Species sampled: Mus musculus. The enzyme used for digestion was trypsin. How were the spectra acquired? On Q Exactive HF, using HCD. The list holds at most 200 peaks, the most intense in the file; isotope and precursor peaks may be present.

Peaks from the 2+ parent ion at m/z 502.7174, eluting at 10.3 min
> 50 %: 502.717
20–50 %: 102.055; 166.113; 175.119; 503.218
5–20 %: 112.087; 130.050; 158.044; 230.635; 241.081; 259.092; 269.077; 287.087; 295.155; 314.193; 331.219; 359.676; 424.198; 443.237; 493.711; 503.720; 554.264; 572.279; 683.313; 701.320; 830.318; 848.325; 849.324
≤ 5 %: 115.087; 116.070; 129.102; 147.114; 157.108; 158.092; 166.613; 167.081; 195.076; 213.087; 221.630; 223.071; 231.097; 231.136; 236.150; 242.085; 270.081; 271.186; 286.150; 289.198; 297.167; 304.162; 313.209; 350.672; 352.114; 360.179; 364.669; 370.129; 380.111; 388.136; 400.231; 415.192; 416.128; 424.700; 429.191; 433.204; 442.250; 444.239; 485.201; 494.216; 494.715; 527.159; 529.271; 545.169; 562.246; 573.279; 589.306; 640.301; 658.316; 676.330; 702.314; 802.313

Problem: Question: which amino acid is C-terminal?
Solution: R, arginine.

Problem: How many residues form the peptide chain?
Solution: 7 residues.

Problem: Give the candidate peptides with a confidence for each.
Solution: (fo)-EEEEERR 90%

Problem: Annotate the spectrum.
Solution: 175.119: y1 +R | 331.219: y2 +R | 589.306: y4 +EE | 295.155: y4 2+ | 359.676: y5 2+ +E | 424.198: y6 2+ +E | 158.044: b1 +(fo)-E | 287.087: b2 +E | 416.128: b3 +E | 545.169: b4 +E | 830.318: b6 +ER | 157.108: y1-H2O | 158.092: y1-NH3 | 313.209: y2-H2O | 314.193: y2-NH3 | 442.250: y3-H2O | 443.237: y3-NH3 | 572.279: y4-NH3 | 286.150: y4-H2O 2+ | 701.320: y5-NH3 | 350.672: y5-H2O 2+ | 415.192: y6-H2O 2+ | 269.077: b2-H2O | 527.159: b4-H2O | 130.050: a1 | 259.092: a2 | 388.136: a3 | 493.711: precursor-H2O 2+ | 502.717: precursor 2+ | 102.055: Imm-E | 112.087: Imm-R-NH3 | 270.081: b2-H2O isotope | 360.179: y5 2+ isotope | 424.700: y6 2+ isotope | 444.239: y3-NH3 isotope | 494.216: precursor-H2O 2+ isotope | 494.715: precursor-H2O 2+ 2nd isotope | 503.218: precursor 2+ isotope | 503.720: precursor 2+ 2nd isotope | 573.279: y4-NH3 isotope

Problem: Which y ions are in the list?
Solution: y1, y2, y4, y5 and y6.

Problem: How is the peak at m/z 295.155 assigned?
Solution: The ion at m/z 295.155 is y4 2+, corresponding to the last 4 residues (EERR), charge 2+.

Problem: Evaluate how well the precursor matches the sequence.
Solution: The mass error is -0.4 ppm, as the calculated m/z is 502.7176.